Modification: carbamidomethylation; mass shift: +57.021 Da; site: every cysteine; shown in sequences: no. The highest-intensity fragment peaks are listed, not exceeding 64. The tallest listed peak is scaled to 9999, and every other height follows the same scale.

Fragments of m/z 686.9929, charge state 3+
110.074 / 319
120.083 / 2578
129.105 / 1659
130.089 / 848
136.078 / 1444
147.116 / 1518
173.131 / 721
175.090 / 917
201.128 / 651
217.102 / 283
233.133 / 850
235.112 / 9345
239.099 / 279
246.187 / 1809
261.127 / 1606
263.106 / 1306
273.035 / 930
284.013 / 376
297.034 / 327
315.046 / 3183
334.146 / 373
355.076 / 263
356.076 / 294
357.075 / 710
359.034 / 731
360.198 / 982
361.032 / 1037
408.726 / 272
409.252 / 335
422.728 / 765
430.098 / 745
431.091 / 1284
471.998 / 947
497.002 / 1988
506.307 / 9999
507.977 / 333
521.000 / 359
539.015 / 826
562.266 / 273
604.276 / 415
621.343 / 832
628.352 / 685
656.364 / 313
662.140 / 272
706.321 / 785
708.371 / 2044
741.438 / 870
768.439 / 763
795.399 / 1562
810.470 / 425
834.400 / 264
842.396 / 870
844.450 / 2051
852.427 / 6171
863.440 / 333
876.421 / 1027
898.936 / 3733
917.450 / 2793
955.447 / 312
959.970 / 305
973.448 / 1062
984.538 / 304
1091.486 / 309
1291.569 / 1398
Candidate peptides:
  [+42.0106]-AFDLPAKDFCGSSDPYVK (good)
PTMs: acetylation on the N-terminus; Chemical formula: C93H135N21O30S; Calculated mass: 2057.9404 Da; Cleavages seen: 10 of 17; Taxon: Homo sapiens; Order taken from the database: D3-C10
Peak identities: y1 (147.12), y2 (246.19), y3 (409.25), y4 (506.31), y5 (621.34), y6 (708.37), y7 (795.40), y8 (852.43), y17^2 (973.45), b2 (261.13), b10^2 (604.28), y1-H2O (129.11), y1-NH3 (130.09), y8-H2O (834.40), a2 (233.13), int(PYV) (360.20), imm(F) (120.08), imm(Y) (136.08)

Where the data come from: The analysed material came from Homo sapiens. Protein digestion was performed with trypsin. Fragmented using HCD.